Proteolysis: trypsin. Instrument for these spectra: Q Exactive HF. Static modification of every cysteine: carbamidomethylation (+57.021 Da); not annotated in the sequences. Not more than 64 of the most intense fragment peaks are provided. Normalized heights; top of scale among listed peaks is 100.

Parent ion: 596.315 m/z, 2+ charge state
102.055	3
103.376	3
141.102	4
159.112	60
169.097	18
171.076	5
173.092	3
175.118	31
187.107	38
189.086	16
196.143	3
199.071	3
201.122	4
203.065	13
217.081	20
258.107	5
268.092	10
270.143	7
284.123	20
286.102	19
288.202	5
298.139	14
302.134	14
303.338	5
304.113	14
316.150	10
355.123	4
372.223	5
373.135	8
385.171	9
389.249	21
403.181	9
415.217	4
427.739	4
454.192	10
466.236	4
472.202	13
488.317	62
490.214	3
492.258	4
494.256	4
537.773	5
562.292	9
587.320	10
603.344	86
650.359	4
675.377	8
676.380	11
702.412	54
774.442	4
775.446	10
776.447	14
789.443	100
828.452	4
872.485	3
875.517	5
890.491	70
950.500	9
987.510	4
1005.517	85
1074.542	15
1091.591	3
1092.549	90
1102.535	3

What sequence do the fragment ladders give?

Neutral precursor mass: 1190.615 Da, from m/z 596.315 at charge 2+.

y series, read from the C-terminus, starting from water plus a proton (19.018):
y1 175.118: +156.100 = R
y2 288.202: +113.084 = L/I
y3 389.249: +101.047 = T
y4 488.317: +99.068 = V
y5 603.344: +115.027 = D
y6 702.412: +99.068 = V
y7 789.443: +87.031 = S
y8 890.491: +101.048 = T
y9 1005.517: +115.026 = maybe D
y10 1092.549: +87.032 = S
Intact peptide (MH+) less the final y ion: 99.07 = V

b series, read from the N-terminus, starting from a proton (1.007):
b2 187.107: +186.100 = a mass that would fit S + V
b3 302.134: +115.027 = maybe D
b4 403.181: +101.047 = T
b5 490.214: +87.033 = S

So far the sequence reads VS[115.027]TSVDVTLR, with masses in place of the unread parts. Any L could be I.

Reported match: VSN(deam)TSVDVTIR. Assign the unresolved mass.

115.027 Da is N(deam), whose residues add up to 115.027.
Calculated mass 1190.614 Da; observed 1190.615 Da.

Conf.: 99%
Peak labels:
789.44 → y7
1092.55 → y10
603.34 → y5
1005.52 → y9
890.49 → y8
488.32 → y4
159.11 → a2
702.41 → y6
187.11 → b2
175.12 → y1
389.25 → y3
217.08 → N(deam)T internal
284.12 → b3-H2O
286.10 → SN(deam)T-H2O internal
169.10 → b2-H2O
189.09 → TS internal
1074.54 → y10-H2O
304.11 → SN(deam)T internal
302.13 → b3
298.14 → DVT-H2O internal
203.07 → SN(deam) internal
472.20 → b5-H2O
316.15 → DVT internal
403.18 → b4
385.17 → b4-H2O
171.08 → TS-H2O internal
288.20 → y2
372.22 → y3-NH3
537.77 → y10-H2O^2
494.26 → y9-H2O^2
201.12 → VT internal
987.51 → y9-H2O
415.22 → VDVT internal
199.07 → N(deam)T-H2O internal
490.21 → b5
872.49 → y8-H2O